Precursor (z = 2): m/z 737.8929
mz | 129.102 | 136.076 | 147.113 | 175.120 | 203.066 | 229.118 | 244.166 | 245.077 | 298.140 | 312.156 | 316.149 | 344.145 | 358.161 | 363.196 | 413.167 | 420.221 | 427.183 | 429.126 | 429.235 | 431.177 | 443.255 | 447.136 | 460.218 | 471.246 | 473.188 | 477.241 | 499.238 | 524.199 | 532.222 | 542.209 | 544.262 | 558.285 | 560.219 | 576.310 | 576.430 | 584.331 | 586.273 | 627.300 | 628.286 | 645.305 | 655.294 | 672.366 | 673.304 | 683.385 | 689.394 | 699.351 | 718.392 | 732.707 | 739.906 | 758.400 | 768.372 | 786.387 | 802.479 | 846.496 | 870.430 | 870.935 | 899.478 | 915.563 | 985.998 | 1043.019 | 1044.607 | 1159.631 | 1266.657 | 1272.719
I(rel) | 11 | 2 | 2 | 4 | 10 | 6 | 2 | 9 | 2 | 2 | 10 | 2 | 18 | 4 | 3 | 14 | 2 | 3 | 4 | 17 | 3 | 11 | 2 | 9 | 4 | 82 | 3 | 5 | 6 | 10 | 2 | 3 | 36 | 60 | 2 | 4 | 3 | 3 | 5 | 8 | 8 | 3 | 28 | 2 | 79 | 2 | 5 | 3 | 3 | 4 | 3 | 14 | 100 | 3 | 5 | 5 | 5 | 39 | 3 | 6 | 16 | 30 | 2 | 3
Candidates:
1) SDIDEIILVGGSTR	99%
Modified residues: none
Explained intensity: 85%
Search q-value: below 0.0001
Order taken from the database: S1-D2, S12-T13
Peak annotations:
ion	m/z
y8	802.48
y5	477.24
y7	689.39
y6	576.31
y9	915.56
b5	560.22
y11	1159.63
b6	673.30
IDE internal	358.16
b4	431.18
y10	1044.61
b7	786.39
y4	420.22
b5-H2O	542.21
b3	316.15
b2	203.07
IDEI internal	471.25
DE internal	245.08
b6-H2O	655.29
a6	645.31
DI internal	229.12
a5	532.22
b8	899.48
y1	175.12
y3	363.20
DIDE internal	473.19
b4-H2O	413.17
b7-H2O	768.37
y7-NH3	672.37
y12	1272.72
b3-H2O	298.14
y5-NH3	460.22
DID internal	344.15

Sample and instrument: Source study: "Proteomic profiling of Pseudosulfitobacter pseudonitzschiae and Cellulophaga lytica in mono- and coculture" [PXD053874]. Species in the dataset: Cellulophaga lytica and Pseudosulfitobacter pseudonitzschiae. Conditions of this sample: material: cells from agar colonies; medium: RMAR agar (1.2% agar). The sample was digested using trypsin. Spectra were recorded on Orbitrap Exploris 480 using HCD fragmentation.